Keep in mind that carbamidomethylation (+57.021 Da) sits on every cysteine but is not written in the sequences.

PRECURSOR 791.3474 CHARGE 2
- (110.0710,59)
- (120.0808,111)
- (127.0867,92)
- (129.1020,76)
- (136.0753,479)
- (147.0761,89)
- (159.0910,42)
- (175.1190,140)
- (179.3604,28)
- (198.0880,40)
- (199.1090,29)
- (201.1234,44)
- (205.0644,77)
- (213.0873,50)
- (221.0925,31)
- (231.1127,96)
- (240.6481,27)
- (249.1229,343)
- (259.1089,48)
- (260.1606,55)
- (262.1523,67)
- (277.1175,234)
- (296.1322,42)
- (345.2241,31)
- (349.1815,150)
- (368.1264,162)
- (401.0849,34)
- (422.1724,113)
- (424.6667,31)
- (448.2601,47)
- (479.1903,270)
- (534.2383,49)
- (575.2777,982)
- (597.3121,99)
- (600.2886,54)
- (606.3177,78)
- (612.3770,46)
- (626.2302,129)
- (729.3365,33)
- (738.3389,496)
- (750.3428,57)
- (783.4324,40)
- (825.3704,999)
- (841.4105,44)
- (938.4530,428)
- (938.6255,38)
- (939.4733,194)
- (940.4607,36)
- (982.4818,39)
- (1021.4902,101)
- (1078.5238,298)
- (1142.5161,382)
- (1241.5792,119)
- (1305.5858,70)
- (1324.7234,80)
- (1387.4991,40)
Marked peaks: imm(F) = 120.0808 | imm(Y) = 136.0753 | y1 = 175.1190 | internal-LS = 201.1234 | internal-GM[Oxidation] = 205.0644 | internal-YG = 221.0925 | a2 = 249.1229 | b2-H2O = 259.1089 | y2 = 262.1523 | b2 = 277.1175 | y3 = 349.1815 | internal-YGM[Oxidation] = 368.1264 | b3-H2O = 422.1724 | b4-H2O = 479.1903 | y9-H2O(2+) = 534.2383 | y5 = 575.2777 | b5-H2O = 626.2302 | y6 = 738.3389 | y7 = 825.3704 | y8 = 938.4530 | y9-CH4SO = 1021.4902 | y10 = 1142.5161 | y11-CH4SO = 1241.5792 | y11 = 1305.5858
Shortlist:
* EFYGM[Oxidation]LSYPESSR: high
Formula: C70H100N16O24S | Monoisotopic mass: 1580.6817 Da | Precursor mass error: -0.9 ppm | Bonds covered: 9 of 12 | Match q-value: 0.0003 | Precursor neutral mass: 1580.680 Da | Residues whose order the peaks leave open: E1-F2, G4-M5, P9-E10

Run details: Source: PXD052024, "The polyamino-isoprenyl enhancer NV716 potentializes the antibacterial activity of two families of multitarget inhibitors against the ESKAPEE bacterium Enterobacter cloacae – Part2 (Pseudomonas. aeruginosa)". Organism: Pseudomonas aeruginosa BWHPSA046. The digesting enzyme was trypsin. The mass spectrometer was Q Exactive Plus. Charge deconvolution was applied to those fragments whose charge was readable.